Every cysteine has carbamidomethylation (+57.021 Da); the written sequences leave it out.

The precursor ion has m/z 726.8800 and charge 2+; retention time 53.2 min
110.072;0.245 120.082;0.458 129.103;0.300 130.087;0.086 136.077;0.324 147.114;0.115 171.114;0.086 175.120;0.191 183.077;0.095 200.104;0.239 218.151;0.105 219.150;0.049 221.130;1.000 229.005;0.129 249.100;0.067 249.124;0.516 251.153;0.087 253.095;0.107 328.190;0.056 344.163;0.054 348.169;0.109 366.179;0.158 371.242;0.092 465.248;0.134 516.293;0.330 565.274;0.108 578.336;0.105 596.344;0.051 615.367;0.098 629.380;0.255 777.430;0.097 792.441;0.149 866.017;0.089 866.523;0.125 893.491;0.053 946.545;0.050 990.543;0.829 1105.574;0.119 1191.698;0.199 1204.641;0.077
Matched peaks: 175.120: y1, 516.293: y5, 629.380: y6, 792.441: y7, 893.491: y8, 990.543: y9, 1105.574: y10, 1204.641: y11, 249.124: b2, 221.130: a2, 171.114: int(IG), 120.082: immonium F, 136.077: immonium Y
Best match: TFVDPTYIGNIGR (0.99)
Mods: none | Formula: C66H101N17O20 | Precursor error: +3.1 ppm | Intensity explained: 58% | Bond coverage: 8 of 12

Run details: Sample origin: Homo sapiens. Which fragmentation method? HCD.